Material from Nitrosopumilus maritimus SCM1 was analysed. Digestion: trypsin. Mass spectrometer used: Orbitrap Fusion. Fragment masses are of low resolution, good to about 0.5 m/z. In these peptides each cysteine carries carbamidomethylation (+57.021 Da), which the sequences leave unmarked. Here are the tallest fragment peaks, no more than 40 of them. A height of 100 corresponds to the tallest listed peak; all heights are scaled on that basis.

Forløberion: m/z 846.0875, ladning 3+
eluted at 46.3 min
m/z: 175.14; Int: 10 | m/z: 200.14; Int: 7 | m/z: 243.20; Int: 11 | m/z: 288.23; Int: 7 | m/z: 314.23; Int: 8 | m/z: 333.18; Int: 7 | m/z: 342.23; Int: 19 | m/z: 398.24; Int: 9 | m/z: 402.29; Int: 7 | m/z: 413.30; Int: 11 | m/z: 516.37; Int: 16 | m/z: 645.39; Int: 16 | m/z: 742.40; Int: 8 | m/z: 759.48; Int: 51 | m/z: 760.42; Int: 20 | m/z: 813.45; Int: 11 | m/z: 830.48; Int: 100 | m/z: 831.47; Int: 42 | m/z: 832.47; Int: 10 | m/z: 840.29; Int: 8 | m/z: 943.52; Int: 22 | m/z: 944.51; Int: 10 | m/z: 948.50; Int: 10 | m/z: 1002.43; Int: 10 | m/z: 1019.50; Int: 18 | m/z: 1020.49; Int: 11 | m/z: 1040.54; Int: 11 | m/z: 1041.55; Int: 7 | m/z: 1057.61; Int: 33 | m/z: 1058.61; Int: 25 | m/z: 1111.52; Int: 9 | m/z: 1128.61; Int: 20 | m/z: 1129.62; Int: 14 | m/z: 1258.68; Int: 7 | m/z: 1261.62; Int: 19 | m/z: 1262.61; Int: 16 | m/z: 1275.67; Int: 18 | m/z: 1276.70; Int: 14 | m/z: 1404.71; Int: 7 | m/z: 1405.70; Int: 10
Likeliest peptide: VNQAGSLYDALEFANLANENNIR [0.99]
Mods: none; Molecular formula: C109H170N32O38; Calculated monoisotopic mass: 2535.2354 Da; Mass error: +2.1 ppm; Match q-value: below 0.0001; Organism: Nitrosopumilus maritimus; Order not fixed by the main ion series: V1-Q3, G5-D9, A17-N18
Fragment matches:
| m/z | ion |
|---|---|
| 175.14 | y1 |
| 288.23 | y2 |
| 314.23 | a3 |
| 342.23 | b3 |
| 402.29 | y3 |
| 413.30 | b4 |
| 516.37 | y4 |
| 645.39 | y5 |
| 742.40 | y6-NH3 |
| 759.48 | y6 or y13^2+ |
| 813.45 | y7-NH3 |
| 830.48 | y7 |
| 831.47 | y7 isotope |
| 840.29 | p-H2O^3+ |
| 943.52 | y8 |
| 944.51 | y8 isotope |
| 948.50 | b9 |
| 1019.50 | b10 |
| 1020.49 | b10 isotope |
| 1040.54 | y9-NH3 |
| 1041.55 | y9-NH3 isotope |
| 1057.61 | y9 |
| 1058.61 | y9 isotope |
| 1111.52 | y10-NH3 |
| 1128.61 | y10 |
| 1129.62 | y10 isotope |
| 1258.68 | y11-NH3 |
| 1261.62 | b12 |
| 1262.61 | b12 isotope |
| 1275.67 | y11 |
| 1276.70 | y11 isotope |
| 1404.71 | y12 |